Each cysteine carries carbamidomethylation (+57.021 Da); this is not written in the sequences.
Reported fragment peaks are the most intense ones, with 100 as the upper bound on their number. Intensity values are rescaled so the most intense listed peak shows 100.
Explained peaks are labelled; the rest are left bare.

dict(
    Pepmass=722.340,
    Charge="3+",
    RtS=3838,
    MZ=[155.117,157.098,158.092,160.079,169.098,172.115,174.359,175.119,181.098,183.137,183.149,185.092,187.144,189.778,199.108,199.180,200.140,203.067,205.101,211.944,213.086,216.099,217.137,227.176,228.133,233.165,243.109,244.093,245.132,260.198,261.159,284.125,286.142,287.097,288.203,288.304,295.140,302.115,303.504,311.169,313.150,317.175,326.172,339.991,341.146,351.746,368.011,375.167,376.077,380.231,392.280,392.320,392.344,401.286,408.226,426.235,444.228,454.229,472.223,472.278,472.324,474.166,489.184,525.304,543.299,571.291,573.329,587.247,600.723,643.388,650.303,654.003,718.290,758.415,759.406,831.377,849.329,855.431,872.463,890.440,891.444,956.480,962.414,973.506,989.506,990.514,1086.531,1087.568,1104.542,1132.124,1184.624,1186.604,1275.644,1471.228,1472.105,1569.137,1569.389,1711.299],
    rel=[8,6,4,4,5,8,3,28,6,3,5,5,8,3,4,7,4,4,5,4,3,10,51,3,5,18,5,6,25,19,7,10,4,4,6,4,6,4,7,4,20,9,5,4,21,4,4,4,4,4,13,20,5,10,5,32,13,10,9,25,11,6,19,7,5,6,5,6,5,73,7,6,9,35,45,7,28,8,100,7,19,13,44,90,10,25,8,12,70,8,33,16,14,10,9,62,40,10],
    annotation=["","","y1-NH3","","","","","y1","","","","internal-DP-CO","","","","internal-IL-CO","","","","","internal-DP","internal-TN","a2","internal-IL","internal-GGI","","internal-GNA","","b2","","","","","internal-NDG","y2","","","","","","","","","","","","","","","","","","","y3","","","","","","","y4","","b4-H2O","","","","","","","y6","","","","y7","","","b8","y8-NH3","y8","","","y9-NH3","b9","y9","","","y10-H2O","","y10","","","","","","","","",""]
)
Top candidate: MLM[Oxidation]DPMGGIVMTNDGNAILR
Assignment confidence: low
Other possibilities: MLMDPM[Oxidation]GGIVMTNDGNAILR [very low]
The peaks do not settle the modification site.
Organism: Schistosoma mansoni
Precursor neutral mass: 2163.998 Da

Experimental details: Biological source: Schistosoma mansoni. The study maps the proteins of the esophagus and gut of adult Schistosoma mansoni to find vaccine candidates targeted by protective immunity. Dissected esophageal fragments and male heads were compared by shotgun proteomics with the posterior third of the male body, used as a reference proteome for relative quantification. Conditions of this sample: material: esophageal fragment; time: adult, 45 days after mouse infection. The digest was prepared with trypsin.